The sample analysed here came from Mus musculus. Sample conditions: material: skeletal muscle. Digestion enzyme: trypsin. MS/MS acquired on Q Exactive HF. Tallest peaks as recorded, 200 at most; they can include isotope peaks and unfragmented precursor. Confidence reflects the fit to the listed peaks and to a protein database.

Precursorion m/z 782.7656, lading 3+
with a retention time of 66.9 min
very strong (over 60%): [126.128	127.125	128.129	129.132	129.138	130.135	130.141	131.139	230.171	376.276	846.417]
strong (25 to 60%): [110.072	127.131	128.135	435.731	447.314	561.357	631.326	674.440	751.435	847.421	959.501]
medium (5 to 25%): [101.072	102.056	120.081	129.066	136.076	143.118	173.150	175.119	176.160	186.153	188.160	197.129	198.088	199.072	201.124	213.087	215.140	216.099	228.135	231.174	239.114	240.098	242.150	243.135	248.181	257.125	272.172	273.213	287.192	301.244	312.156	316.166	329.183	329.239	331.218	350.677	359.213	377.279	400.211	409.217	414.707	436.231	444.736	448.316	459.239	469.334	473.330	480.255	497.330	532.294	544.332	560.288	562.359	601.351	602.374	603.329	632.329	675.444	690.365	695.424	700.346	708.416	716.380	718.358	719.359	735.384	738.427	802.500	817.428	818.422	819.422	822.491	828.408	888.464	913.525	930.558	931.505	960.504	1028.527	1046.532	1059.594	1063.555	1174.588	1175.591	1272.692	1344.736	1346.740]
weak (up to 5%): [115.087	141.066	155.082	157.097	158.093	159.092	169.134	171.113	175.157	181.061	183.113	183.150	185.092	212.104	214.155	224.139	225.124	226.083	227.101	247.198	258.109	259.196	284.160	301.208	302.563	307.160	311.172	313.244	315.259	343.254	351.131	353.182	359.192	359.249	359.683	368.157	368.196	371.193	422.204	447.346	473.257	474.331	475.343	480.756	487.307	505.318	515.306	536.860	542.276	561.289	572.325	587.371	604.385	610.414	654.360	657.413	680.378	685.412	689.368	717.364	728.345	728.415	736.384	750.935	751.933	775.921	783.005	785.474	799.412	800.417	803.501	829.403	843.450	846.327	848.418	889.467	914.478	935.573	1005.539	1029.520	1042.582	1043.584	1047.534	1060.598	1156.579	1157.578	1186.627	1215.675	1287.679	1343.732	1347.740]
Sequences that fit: {"(+229.16)-ENSASQISQLEQQLNAK(+229.16)": "99%"}
Modifications: a TMT 6/10/11-plex tag on the N-terminus and a TMT 6/10/11-plex tag on K17
Formula: C93[13C]8H170N26[15N]2O35
Theoretical neutral mass: 2345.2592 Da
Mass error: +6.7 ppm
Explained intensity: 64%
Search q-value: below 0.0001
Identified fragments:
230.171 whole tag
130.141 reporter
846.417 b6
129.138 reporter
128.129 reporter
376.276 y1
126.128 reporter
131.139 reporter
127.125 reporter
129.132 reporter
130.135 reporter
127.131 reporter
561.357 y3
128.135 reporter
959.501 b7
631.326 b4
847.421 b6 isotope
674.440 y4
447.314 y2
718.358 b5
101.072 imm(Q)
560.288 b3
818.422 a6
960.504 b7 isotope
828.408 b6-H2O
1046.532 b8
700.346 b5-H2O
377.279 y1 isotope
562.359 y3 isotope
802.500 y5
1028.527 b8-H2O
102.056 imm(E)
913.525 y6-NH3
675.444 y4 isotope
930.558 y6
359.213 b1
231.174 whole tag isotope
1174.588 b9
931.505 a7
719.359 b5 isotope
544.332 y3-NH3
329.183 int SQI
819.422 a6 isotope
632.329 b4 isotope
690.365 a5
1175.591 b9 isotope
1059.594 y7
331.218 a1
532.294 a3
448.316 y2 isotope
603.329 a4
542.276 b3-H2O
1047.534 b8 isotope
473.257 b2
1156.579 b9-H2O
353.182 int QLE-H2O
1060.598 y7 isotope
311.172 int SQI-H2O
785.474 y5-NH3
848.418 b6 2nd isotope
1042.582 y7-NH3
1287.679 b10
1157.578 b9-H2O isotope
750.935 y11 2+
1043.584 y7-NH3 isotope
561.289 b3 isotope
371.193 int QLE
657.413 y4-NH3
359.249 y1-NH3
803.501 y5 isotope